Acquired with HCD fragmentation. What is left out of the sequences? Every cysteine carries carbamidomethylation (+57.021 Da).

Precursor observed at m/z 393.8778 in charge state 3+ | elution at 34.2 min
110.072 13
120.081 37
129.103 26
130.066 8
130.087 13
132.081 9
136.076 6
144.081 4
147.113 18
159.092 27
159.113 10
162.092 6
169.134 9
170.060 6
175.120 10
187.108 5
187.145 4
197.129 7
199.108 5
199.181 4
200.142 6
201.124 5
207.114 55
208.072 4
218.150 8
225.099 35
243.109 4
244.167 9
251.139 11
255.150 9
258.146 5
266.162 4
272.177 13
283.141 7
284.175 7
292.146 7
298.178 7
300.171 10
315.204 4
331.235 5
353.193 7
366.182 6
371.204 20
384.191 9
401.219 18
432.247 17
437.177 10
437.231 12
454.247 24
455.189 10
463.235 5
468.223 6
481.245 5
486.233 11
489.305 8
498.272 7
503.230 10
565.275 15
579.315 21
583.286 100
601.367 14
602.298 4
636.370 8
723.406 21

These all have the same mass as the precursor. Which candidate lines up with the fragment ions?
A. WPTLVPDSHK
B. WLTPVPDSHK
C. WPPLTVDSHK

B, which is WLTPVPDSHK.

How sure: very strong
Fragment matches: 147.11 y1, 284.18 y2, 371.20 y3, 486.23 y4, 583.29 y5, 292.15 y5^2, 300.17 b2, 401.22 b3, 498.27 b4, 129.10 y1-18, 130.09 y1-17, 266.16 y2-18, 353.19 y3-18, 468.22 y4-18, 565.28 y5-18, 283.14 y5-18^2, 272.18 a2, 298.18 int TPV, 437.18 int PDSH, 110.07 H immonium, 159.09 W immonium